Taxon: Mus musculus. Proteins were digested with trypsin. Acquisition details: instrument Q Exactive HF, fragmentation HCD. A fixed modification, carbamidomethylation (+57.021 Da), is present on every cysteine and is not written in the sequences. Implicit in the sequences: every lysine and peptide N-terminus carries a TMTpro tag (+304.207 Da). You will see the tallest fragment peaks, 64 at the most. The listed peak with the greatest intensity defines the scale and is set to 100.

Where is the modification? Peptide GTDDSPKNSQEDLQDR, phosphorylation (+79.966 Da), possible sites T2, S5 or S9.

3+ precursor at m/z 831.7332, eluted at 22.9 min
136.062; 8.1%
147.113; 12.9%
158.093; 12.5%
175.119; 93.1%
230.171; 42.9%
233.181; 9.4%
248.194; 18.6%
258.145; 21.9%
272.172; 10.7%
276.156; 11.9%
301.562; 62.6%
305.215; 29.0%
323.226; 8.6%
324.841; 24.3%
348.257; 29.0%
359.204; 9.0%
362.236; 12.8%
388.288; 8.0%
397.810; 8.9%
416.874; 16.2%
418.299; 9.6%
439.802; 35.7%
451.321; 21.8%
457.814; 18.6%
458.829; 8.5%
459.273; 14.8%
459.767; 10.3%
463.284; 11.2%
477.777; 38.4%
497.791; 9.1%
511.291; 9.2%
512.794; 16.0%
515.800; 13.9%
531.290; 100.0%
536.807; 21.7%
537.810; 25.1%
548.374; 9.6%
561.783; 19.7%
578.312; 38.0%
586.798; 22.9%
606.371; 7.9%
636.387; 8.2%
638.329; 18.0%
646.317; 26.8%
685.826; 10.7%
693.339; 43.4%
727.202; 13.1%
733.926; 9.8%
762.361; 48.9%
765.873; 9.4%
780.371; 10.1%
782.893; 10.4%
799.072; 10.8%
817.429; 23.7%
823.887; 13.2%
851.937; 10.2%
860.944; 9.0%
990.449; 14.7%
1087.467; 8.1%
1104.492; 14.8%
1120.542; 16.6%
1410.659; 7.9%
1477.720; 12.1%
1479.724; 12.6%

Answer: S5 (GTDDS(+79.97)PKNSQEDLQDR). The observation of b(2)+ at 463.284, b(3)+ at 578.312 and b(4)+ at 693.339 is consistent with S5 and inconsistent with T2. The observation of y(11)++ at 817.429, y(8)+ at 990.449 and y(9)+ at 1104.492 is consistent with S5 and inconsistent with S9.

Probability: 99%
Ion assignments:
158.09,y(1)-NH3+
175.12,y(1)+
305.22,whole tag
362.24,b(1)+
463.28,b(2)+
531.29,y(4)+
578.31,b(3)+
646.32,y(5)+
693.34,b(4)+
762.36,b(5)-H3PO4+
799.07,precursor-H3PO4+++
817.43,y(11)++
851.94,y(12)-H3PO4++
990.45,y(8)+
1087.47,y(9)-NH3+
1104.49,y(9)+